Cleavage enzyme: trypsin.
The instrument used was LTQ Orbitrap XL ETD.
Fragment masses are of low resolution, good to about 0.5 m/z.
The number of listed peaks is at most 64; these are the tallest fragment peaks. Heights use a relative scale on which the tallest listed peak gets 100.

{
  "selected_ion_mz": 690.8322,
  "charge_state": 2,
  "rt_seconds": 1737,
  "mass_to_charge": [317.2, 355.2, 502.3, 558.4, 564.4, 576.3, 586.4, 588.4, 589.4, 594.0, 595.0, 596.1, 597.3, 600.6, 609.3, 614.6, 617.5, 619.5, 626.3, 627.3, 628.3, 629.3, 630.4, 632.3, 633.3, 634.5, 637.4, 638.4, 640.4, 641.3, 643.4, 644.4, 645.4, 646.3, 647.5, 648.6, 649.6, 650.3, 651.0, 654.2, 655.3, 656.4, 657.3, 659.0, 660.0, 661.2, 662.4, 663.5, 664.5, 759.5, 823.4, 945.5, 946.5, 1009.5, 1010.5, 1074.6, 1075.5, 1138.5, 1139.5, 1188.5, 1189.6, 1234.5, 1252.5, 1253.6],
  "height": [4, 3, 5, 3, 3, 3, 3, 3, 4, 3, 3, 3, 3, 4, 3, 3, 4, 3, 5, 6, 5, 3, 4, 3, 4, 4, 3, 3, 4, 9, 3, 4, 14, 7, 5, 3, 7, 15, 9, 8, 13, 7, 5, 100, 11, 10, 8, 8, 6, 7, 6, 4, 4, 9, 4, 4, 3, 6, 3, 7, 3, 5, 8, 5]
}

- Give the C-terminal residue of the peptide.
  Lysine, symbol K.

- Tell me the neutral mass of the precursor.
  Result 1379.650 Da; calc: (m/z − 1.00728) × 2.

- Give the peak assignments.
  317.2,y3
355.2,b3-NH3
502.3,y5
558.4,b4
589.4,y6
823.4,y8
1009.5,y9
1010.5,y9 13C
1138.5,y10
1139.5,y10 13C
1252.5,y11
1253.6,y11 13C

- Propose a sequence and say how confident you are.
  1. KNEWM(ox)SSGQGLK | high

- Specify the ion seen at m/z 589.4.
  m/z 589.4 is assigned as y6, that is, the last 6 residues (SGQGLK), charge 1+.